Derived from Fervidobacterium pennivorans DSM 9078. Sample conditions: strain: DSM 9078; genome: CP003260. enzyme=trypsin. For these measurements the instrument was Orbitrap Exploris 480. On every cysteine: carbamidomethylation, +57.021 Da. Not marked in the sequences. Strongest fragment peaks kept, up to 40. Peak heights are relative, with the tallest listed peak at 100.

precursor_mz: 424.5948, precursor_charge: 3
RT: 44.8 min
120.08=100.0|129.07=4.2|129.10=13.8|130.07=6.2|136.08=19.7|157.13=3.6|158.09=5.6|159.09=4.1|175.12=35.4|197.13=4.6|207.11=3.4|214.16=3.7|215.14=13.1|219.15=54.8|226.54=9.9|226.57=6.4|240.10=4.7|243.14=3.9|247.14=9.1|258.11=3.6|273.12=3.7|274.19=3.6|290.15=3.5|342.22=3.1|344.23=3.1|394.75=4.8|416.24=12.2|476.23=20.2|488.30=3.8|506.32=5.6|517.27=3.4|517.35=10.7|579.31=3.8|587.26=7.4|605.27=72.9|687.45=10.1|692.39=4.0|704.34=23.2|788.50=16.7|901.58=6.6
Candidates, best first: {"IEQLTGITIKR": 0.99}
Modified residues: none | Chemical formula: C56H102N16O17 | Mass error: +1.3 ppm | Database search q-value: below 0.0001 | Protein match: Transcriptional regulator (Ferpe_2047, H9UF01) | Location: 104-114 | Neutral mass: 1270.763 Da
Marked peaks: 175.12 y1, 517.35 y4, 687.45 y6, 344.23 y6^2, 788.50 y7, 394.75 y7^2, 901.58 y8, 243.14 b2, 158.09 y1-NH3, 506.32 y9-H2O^2, 215.14 a2